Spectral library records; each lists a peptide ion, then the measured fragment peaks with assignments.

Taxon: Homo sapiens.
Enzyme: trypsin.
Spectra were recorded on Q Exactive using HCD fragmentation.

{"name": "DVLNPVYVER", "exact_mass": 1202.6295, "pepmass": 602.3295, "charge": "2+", "peaks": {"120.082": 373, "129.067": 272, "129.103": 749, "130.087": 117, "136.077": [453, "immonium Y"], "143.119": 95, "147.114": 143, "157.135": 87, "158.094": [109, "y1-NH3"], "169.134": 118, "173.130": 326, "175.120": [983, "y1"], "183.114": 99, "187.109": [725, "a2"], "192.353": 98, "192.377": 114, "192.401": 221, "192.422": 126, "192.442": 145, "192.460": 125, "192.478": 110, "192.494": 103, "192.510": 94, "192.539": 94, "197.130": 136, "199.109": 78, "201.125": 281, "215.105": [564, "b2"], "227.104": 124, "228.136": 234, "240.099": 136, "258.146": 77, "272.173": 303, "288.205": 310, "297.121": 76, "368.197": 110, "381.710": [95, "y6^2"], "447.239": 79, "474.879": 96, "474.995": 109, "475.093": 269, "475.174": 120, "475.249": 138, "475.316": 194, "475.377": 176, "475.434": 76, "489.061": 81, "489.223": 128, "489.328": 119, "489.461": 122, "503.262": 90, "534.276": 82, "566.298": [310, "y4"], "574.298": 139, "665.369": [98, "y5"], "687.383": 116, "735.330": 235, "762.419": [999, "y6"], "835.369": 77, "876.472": [462, "y7"], "906.454": 77, "931.212": 87, "989.553": [83, "y8"], "990.554": [90, "y8 isotope"]}}
Confidence in the match: almost certain

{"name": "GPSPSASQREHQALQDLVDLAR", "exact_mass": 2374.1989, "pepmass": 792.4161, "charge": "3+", "peaks": {"120.082": 290, "127.088": [507, "a2"], "129.103": 304, "136.076": 145, "137.481": 132, "155.083": [300, "b2"], "175.120": [541, "y1"], "187.146": 157, "191.861": 123, "191.903": 152, "191.934": 222, "191.964": 198, "191.988": 244, "192.010": 300, "192.029": 433, "192.048": 294, "192.065": 216, "192.394": 120, "206.741": 120, "207.225": 126, "242.116": [217, "b3"], "359.243": [551, "y3"], "376.087": 133, "458.020": 121, "473.892": 123, "473.941": 149, "474.032": 235, "474.126": 482, "474.203": 472, "474.272": [477, "y4"], "475.288": 166, "475.343": 172, "489.427": 223, "489.529": 305, "489.656": 234, "546.768": 206, "567.773": [171, "b11^2"], "581.389": 156, "589.775": 127, "686.430": [481, "y6"], "712.043": [260, "y19^3"], "712.379": 999, "731.591": 655, "801.451": [220, "y7"], "846.445": 162, "929.104": 145, "929.301": 540, "929.498": 731, "929.677": 181, "930.518": 254, "931.504": 212, "939.977": 157, "941.501": 169, "1019.031": [265, "y18^2"], "1043.589": 198, "1067.561": [801, "y19^2"], "1111.074": [231, "y20^2"], "1111.573": 622, "1113.654": 188, "1114.636": 207, "1527.643": 175, "1975.749": 202, "2048.934": 205, "2356.814": 221}}
Confidence in the match: almost certain

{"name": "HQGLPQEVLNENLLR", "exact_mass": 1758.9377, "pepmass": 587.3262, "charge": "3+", "peaks": {"120.082": 63, "129.104": 61, "136.077": 40, "155.093": 30, "175.120": [203, "y1"], "183.114": 45, "185.166": 48, "189.603": 44, "191.854": 37, "191.875": 37, "191.893": 36, "191.908": 28, "201.125": 35, "217.874": 36, "226.084": [32, "int(NE-H2O)"], "226.120": [216, "int(PQ)"], "228.136": [53, "int(LN)"], "244.094": [84, "int(NE)"], "249.100": [67, "b2-NH3"], "266.126": [160, "b2"], "271.179": [54, "y2-NH3"], "275.661": 71, "288.205": [111, "y2"], "299.174": [49, "int(QGL)"], "305.138": [46, "b3-H2O"], "323.148": [122, "b3"], "331.176": [91, "b6^2"], "338.136": 108, "355.163": [233, "int(PQE)"], "357.177": [35, "int(QEV)"], "358.137": [44, "int(NEN)"], "395.699": [166, "b7^2"], "401.290": [49, "y3"], "408.238": [200, "a4"], "436.234": [999, "b4"], "445.232": [39, "b8^2"], "471.222": [44, "int(LNEN)"], "473.701": 41, "473.787": 48, "473.858": 39, "473.919": 30, "489.334": 32, "515.334": [218, "y4"], "533.289": [67, "b5"], "550.312": [53, "y9^2"], "626.365": [55, "y5-H2O"], "644.379": [232, "y5"], "654.358": [44, "y11-NH3^2"], "661.347": [310, "b6"], "735.288": 27, "741.395": [136, "y6-NH3"], "758.421": [814, "y6"], "762.395": [69, "a7"], "769.391": 93, "773.360": [66, "b7-NH3"], "790.390": [590, "b7"], "854.480": [125, "y7-NH3"], "861.462": [49, "a8"], "871.506": [722, "y7"], "882.473": 57, "889.458": [202, "b8"], "970.574": [201, "y8"], "1082.595": [41, "y9-NH3"], "1099.615": [149, "y9"]}}
Confidence in the match: almost certain